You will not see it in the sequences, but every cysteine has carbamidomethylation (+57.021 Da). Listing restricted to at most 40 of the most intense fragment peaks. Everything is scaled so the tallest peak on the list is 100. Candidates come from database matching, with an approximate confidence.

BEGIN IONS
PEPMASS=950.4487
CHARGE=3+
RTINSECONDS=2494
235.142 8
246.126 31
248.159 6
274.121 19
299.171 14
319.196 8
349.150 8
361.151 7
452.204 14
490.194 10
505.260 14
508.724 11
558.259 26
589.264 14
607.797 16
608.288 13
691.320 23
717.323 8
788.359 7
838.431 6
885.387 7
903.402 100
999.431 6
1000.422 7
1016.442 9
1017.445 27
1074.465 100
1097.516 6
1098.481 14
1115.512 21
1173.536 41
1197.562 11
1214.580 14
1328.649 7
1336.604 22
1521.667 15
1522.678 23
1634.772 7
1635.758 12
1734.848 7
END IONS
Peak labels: y2 248.159, y3 319.196, y5 505.260, y7 691.320, y9 903.402, y9^2 452.204, y10 1017.445, y11 1074.465, y12 1173.536, y13 1336.604, y15 1521.667, y16 1634.772, b2 274.121, b3 361.151, b4 490.194, b5 589.264, b6 717.323, b7 788.359, b9 1016.442, b10 1115.512, b11 1214.580, y10-17 1000.422, b10-17 1098.481, b11-17 1197.562, a2 246.126, int VQA 299.171, int GQY 349.150, y15 M+1 1522.678
Rank 1: CISEVQANNVVLGQYVGNPDGEGEATK isolated at M+1
Confidence in the match: 75%
Could also be: CISEVQANNVVLGQ(deam)YVGNPDGEGEATK, probability 10%
The 1 Da shift has two readings: isotope or deamidation.
Observed mass: 2848.324 Da (M+1 peak)

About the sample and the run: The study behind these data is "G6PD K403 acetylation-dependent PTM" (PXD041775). The sample is from Homo sapiens. Conditions of this sample: strain: HEK293T; material: immunoprecipitated Flag-tagged G6PD (gel band); extract: anti-Flag immunoprecipitation, in-gel tryptic digest. Enzymatic digestion was performed using trypsin. How were the spectra acquired? On Q Exactive, using HCD.